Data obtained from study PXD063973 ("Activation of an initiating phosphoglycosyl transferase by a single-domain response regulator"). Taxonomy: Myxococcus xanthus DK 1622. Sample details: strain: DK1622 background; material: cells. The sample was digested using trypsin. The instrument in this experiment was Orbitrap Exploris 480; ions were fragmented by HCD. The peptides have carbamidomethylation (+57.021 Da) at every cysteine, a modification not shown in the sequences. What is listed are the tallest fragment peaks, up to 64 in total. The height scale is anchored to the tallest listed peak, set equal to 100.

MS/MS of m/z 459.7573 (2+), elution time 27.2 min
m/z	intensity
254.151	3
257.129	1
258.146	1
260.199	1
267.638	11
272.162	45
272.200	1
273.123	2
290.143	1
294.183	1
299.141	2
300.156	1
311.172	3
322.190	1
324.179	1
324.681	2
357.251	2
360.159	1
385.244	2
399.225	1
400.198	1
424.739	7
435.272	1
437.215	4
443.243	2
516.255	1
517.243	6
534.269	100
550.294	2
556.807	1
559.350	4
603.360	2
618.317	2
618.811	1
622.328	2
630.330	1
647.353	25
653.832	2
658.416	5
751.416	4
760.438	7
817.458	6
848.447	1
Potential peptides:
- TGLLPFDR, probability 99%
Modifications: none
Calculated monoisotopic mass: 917.4971 Da
Intensity explained: 81%
Backbone bonds with an ion: 6 of 7
Order not shown by the fragments: D7-R8
Peak assignments:
290.143 → y2+
437.215 → y3+
534.269 → y4+
267.638 → y4++
647.353 → y5+
324.179 → y5++
760.438 → y6+
817.458 → y7+
272.162 → b3+
385.244 → b4+
273.123 → y2-NH3+
516.255 → y4-H2O+
517.243 → y4-NH3+
630.330 → y5-NH3+
254.151 → b3-H2O+
357.251 → a4+
360.159 → PFD internal